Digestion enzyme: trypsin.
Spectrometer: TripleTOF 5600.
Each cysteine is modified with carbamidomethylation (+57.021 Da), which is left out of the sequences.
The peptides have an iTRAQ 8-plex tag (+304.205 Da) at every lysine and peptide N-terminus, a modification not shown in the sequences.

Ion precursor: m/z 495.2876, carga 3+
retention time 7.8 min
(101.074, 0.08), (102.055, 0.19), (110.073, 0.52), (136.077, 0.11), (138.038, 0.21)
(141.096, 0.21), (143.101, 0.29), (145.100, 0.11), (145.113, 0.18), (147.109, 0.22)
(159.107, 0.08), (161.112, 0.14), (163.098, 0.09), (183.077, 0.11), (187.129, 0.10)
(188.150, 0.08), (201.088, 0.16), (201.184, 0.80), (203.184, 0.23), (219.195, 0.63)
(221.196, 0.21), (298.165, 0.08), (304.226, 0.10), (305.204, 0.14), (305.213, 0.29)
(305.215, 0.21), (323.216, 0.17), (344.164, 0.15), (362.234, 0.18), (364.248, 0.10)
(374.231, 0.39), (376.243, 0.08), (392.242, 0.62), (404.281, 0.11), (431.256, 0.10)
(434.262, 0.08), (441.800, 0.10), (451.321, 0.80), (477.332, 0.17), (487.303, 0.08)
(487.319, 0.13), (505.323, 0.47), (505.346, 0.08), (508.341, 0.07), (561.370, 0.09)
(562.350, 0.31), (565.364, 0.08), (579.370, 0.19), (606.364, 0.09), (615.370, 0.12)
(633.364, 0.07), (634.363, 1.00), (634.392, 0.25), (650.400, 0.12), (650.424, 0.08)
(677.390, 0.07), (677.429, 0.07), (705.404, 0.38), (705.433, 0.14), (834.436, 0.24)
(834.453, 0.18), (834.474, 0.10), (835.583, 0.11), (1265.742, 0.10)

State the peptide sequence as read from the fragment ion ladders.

With m/z 495.2876 and charge 3+, the precursor has a neutral mass of 1482.841 Da.

y series read C-terminus first; origin at water plus a proton (19.018):
y1 451.321: +432.303 = K(+304.21)
y2 579.370: +128.049 = Q
y3 650.424: +71.054 = A
The last y ion falls 833.42 short of MH+, which corresponds to an unresolved gap

The b ladder begins at 1.007 (a proton) and is read from the N-terminus:
b1 392.242: +391.235 = S with the terminal +304.21
b2 505.323: +113.081 = L/I
b3 634.363: +129.040 = E
b4 705.404: +71.041 = A
b5 834.453: +129.049 = E
Mass difference, last b ion to MH+ minus H2O: 631.38 = an unresolved gap

SLEAEAQK, calculated mass 1482.850 Da, is the peptide that was matched. The masses do not tell L from I, so that choice is not read from the ladders.

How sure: 0.99
Identified fragments: E immonium at 102.055, whole tag at 305.213, a1 at 364.248, b1 at 392.242, y1 at 451.321, a2 at 477.332, b2-H2O at 487.319, b2 at 505.323, y2-NH3 at 562.350, y2 at 579.370, a3 at 606.364, b3 at 634.363, y3 at 650.424, b4 at 705.404, b5 at 834.453